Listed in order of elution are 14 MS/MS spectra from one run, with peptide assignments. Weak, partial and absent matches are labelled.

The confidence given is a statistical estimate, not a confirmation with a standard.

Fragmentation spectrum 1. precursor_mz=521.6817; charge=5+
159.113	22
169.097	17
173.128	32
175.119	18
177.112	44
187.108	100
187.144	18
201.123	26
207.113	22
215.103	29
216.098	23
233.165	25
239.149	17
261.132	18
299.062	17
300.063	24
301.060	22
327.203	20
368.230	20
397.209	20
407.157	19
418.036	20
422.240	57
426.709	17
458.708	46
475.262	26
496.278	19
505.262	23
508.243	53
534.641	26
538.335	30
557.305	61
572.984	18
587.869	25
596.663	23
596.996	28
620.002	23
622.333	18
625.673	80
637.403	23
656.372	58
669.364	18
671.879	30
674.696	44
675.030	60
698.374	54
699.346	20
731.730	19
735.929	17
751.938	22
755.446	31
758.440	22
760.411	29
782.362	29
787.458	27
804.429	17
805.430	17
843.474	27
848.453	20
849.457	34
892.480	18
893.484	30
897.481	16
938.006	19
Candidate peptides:
  SQQSAGKEYVAIFK(+57.02)LHGAVESVAK (confidence 0.30)
  SQQSAGK(+57.02)EYVAIFKLHGAVESVAK (confidence 0.05)
  none of these (confidence 0.65)
Positional isomers that this scan does not fully resolve.
Fragment matches (top candidate):
ion	m/z
y3^2+	159.113
y8	760.411
y9	897.481
y12^2+	671.879
b2	216.098
y2-NH3	201.123

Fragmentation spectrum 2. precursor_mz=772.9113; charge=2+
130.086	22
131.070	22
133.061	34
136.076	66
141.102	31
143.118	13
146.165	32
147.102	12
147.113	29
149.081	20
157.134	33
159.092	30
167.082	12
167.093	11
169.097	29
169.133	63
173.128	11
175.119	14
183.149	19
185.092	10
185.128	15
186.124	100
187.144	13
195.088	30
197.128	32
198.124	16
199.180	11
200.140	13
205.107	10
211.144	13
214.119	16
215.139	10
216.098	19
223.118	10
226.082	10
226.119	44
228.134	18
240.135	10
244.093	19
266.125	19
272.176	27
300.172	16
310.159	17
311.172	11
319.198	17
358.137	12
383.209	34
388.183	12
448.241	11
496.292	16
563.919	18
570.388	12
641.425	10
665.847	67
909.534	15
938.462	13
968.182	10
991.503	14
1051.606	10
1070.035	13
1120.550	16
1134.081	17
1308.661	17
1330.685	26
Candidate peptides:
  ITPLEK(+226.08)NFGATK (confidence 0.40)
  none of these (confidence 0.60)
Fragment matches:
ion	m/z
y1	147.113
y3	319.198
y7	991.503
y8	1120.550
y10	1330.685
y10^2+	665.847
b2	215.139
y1-NH3	130.086
b2-H2O	197.128
a2	187.144

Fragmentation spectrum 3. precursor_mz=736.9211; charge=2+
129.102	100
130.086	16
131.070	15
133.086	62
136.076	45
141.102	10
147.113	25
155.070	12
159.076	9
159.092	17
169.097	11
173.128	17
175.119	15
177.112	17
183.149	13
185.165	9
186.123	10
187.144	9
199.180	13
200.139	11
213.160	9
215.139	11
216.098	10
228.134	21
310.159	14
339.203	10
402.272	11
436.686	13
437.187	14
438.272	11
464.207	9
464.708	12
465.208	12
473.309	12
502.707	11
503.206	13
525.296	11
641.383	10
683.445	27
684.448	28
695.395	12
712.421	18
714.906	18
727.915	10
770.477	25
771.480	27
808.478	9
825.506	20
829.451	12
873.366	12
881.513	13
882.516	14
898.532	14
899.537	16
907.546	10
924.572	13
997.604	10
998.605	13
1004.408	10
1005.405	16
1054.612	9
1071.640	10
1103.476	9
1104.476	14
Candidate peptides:
  TAQTFVIAVGGRPR (confidence 0.90)
PTMs: none
Fragment matches:
ion	m/z
y1	175.119
y6	641.383
y7	712.421
y8	825.506
y9	924.572
y10	1071.640
y7-NH3	695.395
y8-NH3	808.478
y9-NH3	907.546
y10-NH3	1054.612
p-H2O^2+	727.915

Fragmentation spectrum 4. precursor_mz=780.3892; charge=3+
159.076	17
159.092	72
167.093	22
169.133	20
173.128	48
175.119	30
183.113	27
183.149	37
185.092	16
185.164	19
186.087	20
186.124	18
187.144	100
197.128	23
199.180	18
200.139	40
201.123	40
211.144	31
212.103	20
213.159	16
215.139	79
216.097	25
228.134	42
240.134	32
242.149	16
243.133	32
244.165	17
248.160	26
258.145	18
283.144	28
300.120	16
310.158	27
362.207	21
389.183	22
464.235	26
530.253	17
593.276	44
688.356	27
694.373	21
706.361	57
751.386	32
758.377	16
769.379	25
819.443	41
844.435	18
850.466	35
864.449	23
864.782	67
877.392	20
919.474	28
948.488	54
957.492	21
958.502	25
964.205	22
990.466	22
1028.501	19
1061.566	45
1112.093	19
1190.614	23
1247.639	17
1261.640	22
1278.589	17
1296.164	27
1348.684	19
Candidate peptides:
  MAGMKETQLSAEIELLETDTK with an M+1 precursor (confidence 0.99)
PTMs: none
Fragment matches:
ion	m/z
y2	248.160
y4	464.235
y5	593.276
y6	706.361
y7	819.443
y8	948.488
y9	1061.566
y10	1190.614
y11	1261.640
y12	1348.684
b8	877.392
b9	990.466
y6-H2O	688.356
b10-H2O^2+	530.253
MKE internal	389.183

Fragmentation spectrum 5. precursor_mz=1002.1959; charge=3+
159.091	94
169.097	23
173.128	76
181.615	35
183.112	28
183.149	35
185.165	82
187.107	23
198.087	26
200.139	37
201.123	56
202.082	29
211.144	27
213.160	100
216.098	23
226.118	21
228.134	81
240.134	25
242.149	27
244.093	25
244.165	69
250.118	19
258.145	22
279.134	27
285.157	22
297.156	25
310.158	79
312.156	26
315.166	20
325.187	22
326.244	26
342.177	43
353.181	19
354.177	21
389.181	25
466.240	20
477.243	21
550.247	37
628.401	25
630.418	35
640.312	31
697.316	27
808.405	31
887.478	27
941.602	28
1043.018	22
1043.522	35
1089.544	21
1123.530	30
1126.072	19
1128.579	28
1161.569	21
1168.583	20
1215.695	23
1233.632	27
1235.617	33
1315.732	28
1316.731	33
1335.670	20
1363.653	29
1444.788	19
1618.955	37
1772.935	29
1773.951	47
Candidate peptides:
  LNNYVETAKAQPGFGEDEVTIVLTGLPK with an M+1 precursor (confidence 0.60)
  none of these (confidence 0.40)
Fragment matches:
ion	m/z
y2	244.165
y6	628.401
y9	941.602
b2	228.134
b3	342.177
a2	200.139

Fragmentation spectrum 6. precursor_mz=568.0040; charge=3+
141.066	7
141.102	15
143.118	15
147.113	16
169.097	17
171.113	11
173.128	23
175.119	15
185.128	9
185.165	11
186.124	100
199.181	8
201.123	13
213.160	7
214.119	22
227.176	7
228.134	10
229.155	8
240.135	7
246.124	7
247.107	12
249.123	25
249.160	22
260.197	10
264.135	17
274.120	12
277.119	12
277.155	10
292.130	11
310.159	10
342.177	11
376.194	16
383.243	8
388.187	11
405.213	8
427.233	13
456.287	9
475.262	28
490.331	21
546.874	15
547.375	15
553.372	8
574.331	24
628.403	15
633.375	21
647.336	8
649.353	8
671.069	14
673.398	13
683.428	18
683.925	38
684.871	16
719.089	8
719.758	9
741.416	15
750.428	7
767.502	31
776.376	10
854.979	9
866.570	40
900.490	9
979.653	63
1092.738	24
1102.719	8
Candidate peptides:
  SILDNKVEKVVVSNR with an M+2 precursor (confidence 0.75)
  none of these (confidence 0.25)
Fragment matches:
ion	m/z
y1	175.119
y3	376.194
y4	475.262
y5	574.331
y6	673.398
y13^2+	750.428
b2	201.123
a2	173.128

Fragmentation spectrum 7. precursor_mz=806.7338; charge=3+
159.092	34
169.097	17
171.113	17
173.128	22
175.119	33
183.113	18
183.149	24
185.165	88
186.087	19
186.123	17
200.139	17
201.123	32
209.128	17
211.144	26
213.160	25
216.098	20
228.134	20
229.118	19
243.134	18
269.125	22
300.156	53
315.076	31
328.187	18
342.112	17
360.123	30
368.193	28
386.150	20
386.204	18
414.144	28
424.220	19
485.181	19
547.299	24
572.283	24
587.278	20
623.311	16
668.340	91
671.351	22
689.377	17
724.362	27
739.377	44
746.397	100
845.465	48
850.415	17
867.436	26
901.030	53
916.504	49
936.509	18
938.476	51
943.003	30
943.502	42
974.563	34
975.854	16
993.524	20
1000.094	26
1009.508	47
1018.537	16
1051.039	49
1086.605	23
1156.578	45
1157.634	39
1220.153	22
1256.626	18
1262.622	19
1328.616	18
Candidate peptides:
  (+57.02)-AGTVWVNTYNVFAAQAPFGGYK (confidence 0.60)
  none of these (confidence 0.40)
Fragment matches:
ion	m/z
y4	424.220
y6	668.340
y7	739.377
y8	867.436
y9	938.476
y10	1009.508
y11	1156.578
b2	186.087
b4	386.204
b5	572.283
b6	671.351
b11	1262.622
y8-NH3	850.415
b3-H2O	269.125
b4-H2O	368.193
W immonium	159.092

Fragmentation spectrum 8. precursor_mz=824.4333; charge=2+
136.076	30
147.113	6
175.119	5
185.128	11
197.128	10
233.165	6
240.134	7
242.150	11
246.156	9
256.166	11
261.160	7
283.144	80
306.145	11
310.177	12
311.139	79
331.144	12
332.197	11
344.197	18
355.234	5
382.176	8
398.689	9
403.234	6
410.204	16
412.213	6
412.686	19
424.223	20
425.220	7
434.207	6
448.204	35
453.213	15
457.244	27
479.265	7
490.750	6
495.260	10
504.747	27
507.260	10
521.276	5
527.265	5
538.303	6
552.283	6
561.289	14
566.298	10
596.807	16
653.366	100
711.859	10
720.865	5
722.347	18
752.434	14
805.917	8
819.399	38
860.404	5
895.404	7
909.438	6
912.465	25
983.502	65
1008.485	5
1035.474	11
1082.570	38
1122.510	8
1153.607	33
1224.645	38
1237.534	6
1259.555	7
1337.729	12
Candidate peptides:
  YFIAAVAC(+57.02)VPVFYK (confidence 0.99)
PTMs: carbamidomethylation on C8
Fragment matches:
ion	m/z
y1	147.113
y2	310.177
y3	457.244
y5	653.366
y6	752.434
y7	912.465
y8	983.502
y9	1082.570
y10	1153.607
y11	1224.645
y12	1337.729
b2	311.139
b3	424.223
b4	495.260
b5	566.298
y4-H2O	538.303
a2	283.144
IA internal	185.128
VP internal	197.128
FI-CO internal	233.165
AAV internal	242.150
IAA internal	256.166
FI internal	261.160
VAC(+57.02) internal	331.144
FIA internal	332.197
PVF internal	344.197
IAAV internal	355.234
FIAA internal	403.234
VFY internal	410.204
PVFY internal	507.260
Y immonium	136.076

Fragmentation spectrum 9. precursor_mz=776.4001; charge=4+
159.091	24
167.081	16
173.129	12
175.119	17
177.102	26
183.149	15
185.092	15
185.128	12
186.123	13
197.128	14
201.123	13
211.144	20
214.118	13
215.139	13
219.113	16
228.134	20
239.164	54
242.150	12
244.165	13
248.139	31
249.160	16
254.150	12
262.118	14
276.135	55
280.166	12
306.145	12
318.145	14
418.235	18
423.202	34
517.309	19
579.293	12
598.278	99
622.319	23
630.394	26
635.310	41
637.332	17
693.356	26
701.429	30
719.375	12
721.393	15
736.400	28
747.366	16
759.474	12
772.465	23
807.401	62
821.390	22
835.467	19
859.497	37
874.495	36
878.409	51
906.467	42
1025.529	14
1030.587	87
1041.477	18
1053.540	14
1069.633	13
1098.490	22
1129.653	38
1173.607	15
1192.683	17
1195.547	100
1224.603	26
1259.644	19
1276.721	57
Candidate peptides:
  FASIQVDSAKQNLAASFVNGFVNAGFGVDK with an M+1 precursor (confidence 0.90)
PTMs: none
Fragment matches:
ion	m/z
y6	622.319
y7	693.356
y8	807.401
y9	906.467
y10	1053.540
y12	1224.603
b2	219.113
b3	306.145

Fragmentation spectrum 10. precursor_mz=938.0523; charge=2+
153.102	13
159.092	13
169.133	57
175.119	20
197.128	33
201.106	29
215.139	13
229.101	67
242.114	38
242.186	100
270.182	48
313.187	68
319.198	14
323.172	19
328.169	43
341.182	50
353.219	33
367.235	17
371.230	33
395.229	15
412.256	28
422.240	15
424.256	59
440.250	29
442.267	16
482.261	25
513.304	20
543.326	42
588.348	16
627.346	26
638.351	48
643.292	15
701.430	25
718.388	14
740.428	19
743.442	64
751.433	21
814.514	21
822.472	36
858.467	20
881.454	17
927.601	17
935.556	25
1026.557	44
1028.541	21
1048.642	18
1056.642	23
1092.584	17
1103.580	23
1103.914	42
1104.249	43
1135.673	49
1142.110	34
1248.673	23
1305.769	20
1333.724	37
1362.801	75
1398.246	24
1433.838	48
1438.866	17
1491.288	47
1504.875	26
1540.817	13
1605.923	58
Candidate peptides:
  (+57.02)-VLTAAGGLSLLALGVYTAK (confidence 0.65)
  none of these (confidence 0.35)
Fragment matches:
ion	m/z
y3	319.198
y4	482.261
y6	638.351
y7	751.433
y8	822.472
y9	935.556
y10	1048.642
y11	1135.673
y13	1305.769
y14	1362.801
y15	1433.838
y16	1504.875
y17	1605.923
b2	270.182
b3	371.230
b4	442.267
b5	513.304
b7	627.346
b8	740.428
b3-H2O	353.219
b4-H2O	424.256
a2	242.186

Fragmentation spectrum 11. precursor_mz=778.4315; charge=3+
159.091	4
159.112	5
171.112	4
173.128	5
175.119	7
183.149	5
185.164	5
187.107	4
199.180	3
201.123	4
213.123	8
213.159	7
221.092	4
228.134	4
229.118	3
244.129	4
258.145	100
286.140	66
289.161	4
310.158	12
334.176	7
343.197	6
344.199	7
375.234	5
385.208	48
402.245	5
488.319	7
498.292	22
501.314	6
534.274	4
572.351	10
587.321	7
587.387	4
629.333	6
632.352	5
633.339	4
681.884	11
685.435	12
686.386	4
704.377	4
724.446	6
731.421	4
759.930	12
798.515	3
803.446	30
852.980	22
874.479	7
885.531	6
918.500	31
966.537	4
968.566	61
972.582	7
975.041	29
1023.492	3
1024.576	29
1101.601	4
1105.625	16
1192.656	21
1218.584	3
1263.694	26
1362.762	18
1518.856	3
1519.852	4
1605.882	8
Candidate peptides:
  (+57.02)-DIVLMVSGVVASHPFHVISLR (confidence 0.70)
  none of these (confidence 0.30)
Fragment matches:
ion	m/z
y1	175.119
y3	375.234
y4	488.319
y5	587.387
y6	724.446
y8	968.566
y9	1105.625
y10	1192.656
y11	1263.694
y11^2+	632.352
y12	1362.762
y12^2+	681.884
y13^2+	731.421
y14	1518.856
y14^2+	759.930
y15	1605.882
y15^2+	803.446
y16^2+	852.980
y17^2+	918.500
y18^2+	975.041
y19^2+	1024.576
b2	286.140
b3	385.208
b4	498.292
b5	629.333
y18-NH3^2+	966.537
a2	258.145
VS-CO internal	159.112
VA internal	171.112
IS-CO internal	173.128
IV-CO internal	185.164
VS internal	187.107
IS internal	201.123
IV internal	213.159
VSG internal	244.129
VSGV internal	343.197
VLM internal	344.199
y14 iso1	1519.852

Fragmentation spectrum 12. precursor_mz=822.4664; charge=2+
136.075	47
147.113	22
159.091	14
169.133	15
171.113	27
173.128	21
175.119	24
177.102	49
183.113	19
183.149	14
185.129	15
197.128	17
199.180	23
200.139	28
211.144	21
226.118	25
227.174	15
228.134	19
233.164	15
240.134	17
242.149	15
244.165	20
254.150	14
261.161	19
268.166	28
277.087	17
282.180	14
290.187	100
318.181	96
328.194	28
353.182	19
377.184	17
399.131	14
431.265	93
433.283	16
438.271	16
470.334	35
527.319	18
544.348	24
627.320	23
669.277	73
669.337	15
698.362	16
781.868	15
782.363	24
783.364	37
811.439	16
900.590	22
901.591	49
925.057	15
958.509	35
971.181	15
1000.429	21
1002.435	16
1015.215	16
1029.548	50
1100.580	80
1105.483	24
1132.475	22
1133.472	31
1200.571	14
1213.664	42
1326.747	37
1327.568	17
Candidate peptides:
  (+57.02)-FLLIAAFLASHNAAK (confidence 0.60)
  none of these (confidence 0.40)
Fragment matches:
ion	m/z
y1	147.113
y6	627.320
y7	698.362
y8	811.439
y9	958.509
y10	1029.548
y11	1100.580
y12	1213.664
y13	1326.747
b2	318.181
b3	431.265
b4	544.348
y2-H2O	200.139
a1	177.102
a2	290.187

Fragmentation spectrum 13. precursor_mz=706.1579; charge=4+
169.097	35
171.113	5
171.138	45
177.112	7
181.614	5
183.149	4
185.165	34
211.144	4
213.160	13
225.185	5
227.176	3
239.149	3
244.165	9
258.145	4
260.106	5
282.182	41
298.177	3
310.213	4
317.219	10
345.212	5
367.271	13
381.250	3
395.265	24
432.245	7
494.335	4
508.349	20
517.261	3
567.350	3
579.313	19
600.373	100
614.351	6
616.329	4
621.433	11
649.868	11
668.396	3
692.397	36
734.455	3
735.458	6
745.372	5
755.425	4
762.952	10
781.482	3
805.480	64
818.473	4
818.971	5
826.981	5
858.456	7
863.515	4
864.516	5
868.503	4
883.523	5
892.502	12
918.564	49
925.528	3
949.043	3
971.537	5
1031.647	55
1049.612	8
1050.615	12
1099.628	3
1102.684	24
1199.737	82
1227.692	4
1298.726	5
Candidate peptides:
  GISPIVTSGLIMQLLAGAKIIEVGDTPK (confidence 0.90)
PTMs: none
Fragment matches:
ion	m/z
y2	244.165
y3	345.212
y5	517.261
y6	616.329
y7	745.372
y8	858.456
y9	971.537
y10	1099.628
y12	1227.692
y12^2+	614.351
y13	1298.726
y13^2+	649.868
y15^2+	762.952
y16^2+	826.981
y17^2+	892.502
y18^2+	949.043
b2	171.113
b3	258.145
b6	567.350
b7	668.396
b8	755.425
b10	925.528
y16-NH3^2+	818.473
y16-NH3^2+ iso1	818.971

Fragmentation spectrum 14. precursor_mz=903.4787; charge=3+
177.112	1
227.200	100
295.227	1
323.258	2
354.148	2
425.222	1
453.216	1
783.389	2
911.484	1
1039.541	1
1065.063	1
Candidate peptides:
  C(+39.99)PLVKTIIYIEDQLQKTETTGFK (confidence 0.40)
  none of these (confidence 0.60)
Fragment matches:
ion	m/z
y7	783.389
y8	911.484
y9	1039.541
b3	354.148
b4	453.216
a4	425.222

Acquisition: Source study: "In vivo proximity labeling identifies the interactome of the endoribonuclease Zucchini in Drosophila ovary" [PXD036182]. The material is from Drosophila melanogaster. Conditions of this sample: material: ovary; genotype: transgenic Zucchini-TurboID; treatment: bait: Zucchini-TurboID; extract: streptavidin-enriched biotinylated peptides. Proteolysis was carried out with trypsin. For these measurements the instrument was Orbitrap Eclipse and fragmentation was done by HCD.